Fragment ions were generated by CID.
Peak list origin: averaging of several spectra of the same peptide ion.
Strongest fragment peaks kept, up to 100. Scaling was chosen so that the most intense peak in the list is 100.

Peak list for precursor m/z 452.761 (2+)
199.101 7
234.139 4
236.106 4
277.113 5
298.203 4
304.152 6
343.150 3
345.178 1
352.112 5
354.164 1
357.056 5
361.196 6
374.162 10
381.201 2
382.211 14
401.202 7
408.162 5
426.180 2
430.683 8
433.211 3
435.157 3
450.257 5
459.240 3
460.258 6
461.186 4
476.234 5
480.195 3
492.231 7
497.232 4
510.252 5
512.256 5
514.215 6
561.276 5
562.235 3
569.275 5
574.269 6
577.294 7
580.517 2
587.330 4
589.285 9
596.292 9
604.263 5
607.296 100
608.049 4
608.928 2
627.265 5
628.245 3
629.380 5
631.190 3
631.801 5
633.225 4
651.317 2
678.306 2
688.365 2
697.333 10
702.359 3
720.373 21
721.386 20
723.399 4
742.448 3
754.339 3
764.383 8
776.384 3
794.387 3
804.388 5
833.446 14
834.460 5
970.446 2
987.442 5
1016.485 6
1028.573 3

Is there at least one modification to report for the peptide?
Nope.

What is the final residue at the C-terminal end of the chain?
Lysine, symbol K.

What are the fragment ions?
234.139: y2 +SK
381.201: y3 +F
510.252: y4 +E
607.296: y5 +P
304.152: y5 2+
720.373: y6 +L
833.446: y7 +L
298.203: b3 +ALL
492.231: y4-H2O
589.285: y5-H2O
702.359: y6-H2O
374.162: internal PEF
461.186: internal PEFS
834.460: y7 13C

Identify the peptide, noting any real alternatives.
ALLPEFSK
Confidence in the match: firm

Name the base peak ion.
Ion: y5. m/z: 607.296. Corresponds to the last 5 residues (PEFSK), charge 1+.